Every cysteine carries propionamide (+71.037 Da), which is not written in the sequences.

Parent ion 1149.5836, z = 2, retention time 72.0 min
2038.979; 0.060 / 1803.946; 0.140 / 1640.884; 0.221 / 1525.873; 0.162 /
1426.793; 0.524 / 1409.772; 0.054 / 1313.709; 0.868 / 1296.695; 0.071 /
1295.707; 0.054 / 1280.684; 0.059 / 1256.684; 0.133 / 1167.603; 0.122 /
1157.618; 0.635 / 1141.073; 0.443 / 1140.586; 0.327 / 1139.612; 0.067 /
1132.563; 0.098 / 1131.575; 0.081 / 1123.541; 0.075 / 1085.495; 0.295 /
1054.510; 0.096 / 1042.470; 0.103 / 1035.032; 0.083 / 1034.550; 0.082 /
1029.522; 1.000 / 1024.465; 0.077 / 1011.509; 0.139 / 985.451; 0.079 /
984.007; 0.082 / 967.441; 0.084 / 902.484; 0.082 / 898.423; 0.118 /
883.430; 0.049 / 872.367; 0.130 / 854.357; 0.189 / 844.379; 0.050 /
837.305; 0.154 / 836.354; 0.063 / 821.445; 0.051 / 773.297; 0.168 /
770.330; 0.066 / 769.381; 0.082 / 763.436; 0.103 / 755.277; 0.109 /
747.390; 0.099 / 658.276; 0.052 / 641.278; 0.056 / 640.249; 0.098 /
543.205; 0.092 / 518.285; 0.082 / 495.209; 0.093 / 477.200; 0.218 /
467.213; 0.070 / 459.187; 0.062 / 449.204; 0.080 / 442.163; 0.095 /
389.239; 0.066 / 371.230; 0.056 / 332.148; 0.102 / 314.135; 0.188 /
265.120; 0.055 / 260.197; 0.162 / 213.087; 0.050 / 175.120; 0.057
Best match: ETTYYDVLGVKPNATQEELK
Confidence in the match: 0.99
Chemical formula: C102H160N24O36
Calculated monoisotopic mass: 2297.1427 Da
Share of listed intensity explained: 81%
Cleavages seen: 14 of 19
Protein: DnaJ homolog subfamily A member 1 (DNAJA1, P31689)
Residues: 4-23
Taxon: Homo sapiens
Observed mass: 2297.153 Da
Order not fixed by the main ion series: E1-T2, P12-A14, T15-Q16, L19-K20
Peaks accounted for:
* 260.197 = y2
* 389.239 = y3
* 518.285 = y4
* 747.390 = y6
* 1029.522 = y9
* 1157.618 = y10
* 1256.684 = y11
* 1313.709 = y12
* 1426.793 = y13
* 1525.873 = y14
* 763.436 = y14^2
* 1640.884 = y15
* 1803.946 = y16
* 902.484 = y16^2
* 984.007 = y17^2
* 1034.550 = y18^2
* 332.148 = b3
* 495.209 = b4
* 658.276 = b5
* 773.297 = b6
* 872.367 = b7
* 985.451 = b8
* 1042.470 = b9
* 2038.979 = b18
* 371.230 = y3-H2O
* 1011.509 = y9-H2O
* 1139.612 = y10-H2O
* 1295.707 = y12-H2O
* 1296.695 = y12-NH3
* 1409.772 = y13-NH3
* 213.087 = b2-H2O
* 314.135 = b3-H2O
* 477.200 = b4-H2O
* 755.277 = b6-H2O
* 854.357 = b7-H2O
* 967.441 = b8-H2O
* 1024.465 = b9-H2O
* 1123.541 = b10-H2O
* 467.213 = a4
* 844.379 = a7
* 1140.586 = p-H2O^2
* 1141.073 = p-NH3^2
* 265.120 = internal-TY
* 442.163 = internal-YYD
* 543.205 = internal-TYYD

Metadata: The sample was sourced from Homo sapiens. Peptides were generated by digestion with trypsin. Acquisition details: instrument Q Exactive HF, fragmentation HCD.